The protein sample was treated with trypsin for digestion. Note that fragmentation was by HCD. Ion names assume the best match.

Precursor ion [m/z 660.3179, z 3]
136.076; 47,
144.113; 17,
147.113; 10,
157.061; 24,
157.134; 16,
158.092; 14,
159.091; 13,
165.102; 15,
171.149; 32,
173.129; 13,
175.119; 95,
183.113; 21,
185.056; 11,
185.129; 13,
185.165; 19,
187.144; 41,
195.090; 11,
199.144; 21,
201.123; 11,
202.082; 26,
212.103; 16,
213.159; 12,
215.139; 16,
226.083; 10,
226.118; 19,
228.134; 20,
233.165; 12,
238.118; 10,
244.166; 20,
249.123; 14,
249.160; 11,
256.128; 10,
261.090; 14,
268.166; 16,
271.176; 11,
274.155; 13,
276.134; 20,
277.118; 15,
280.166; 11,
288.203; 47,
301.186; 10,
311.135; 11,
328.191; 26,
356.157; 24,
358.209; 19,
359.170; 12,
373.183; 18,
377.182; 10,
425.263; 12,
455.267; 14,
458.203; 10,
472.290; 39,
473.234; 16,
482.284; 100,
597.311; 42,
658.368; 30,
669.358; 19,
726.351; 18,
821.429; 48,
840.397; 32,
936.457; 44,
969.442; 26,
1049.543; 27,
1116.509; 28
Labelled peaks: immonium Y at 136.08, y1-NH3 at 158.09, y1 at 175.12, b2-NH3 at 185.06, b2 at 202.08, y2-NH3 at 271.18, y2 at 288.20, b6-NH3²⁺ at 359.17, internal-FQT at 377.18, y3 at 425.26, y4 at 482.28, y5 at 597.31, y6 at 726.35, y7 at 840.40, y8 at 969.44
Likeliest peptide: SNRFQTLYENEN(+0.98)GHIR
Assignment confidence: almost certain
Modifications: deamidation on N12
Bonds covered: 9 of 15
Order not shown by the fragments: S1-N2, R3-Y8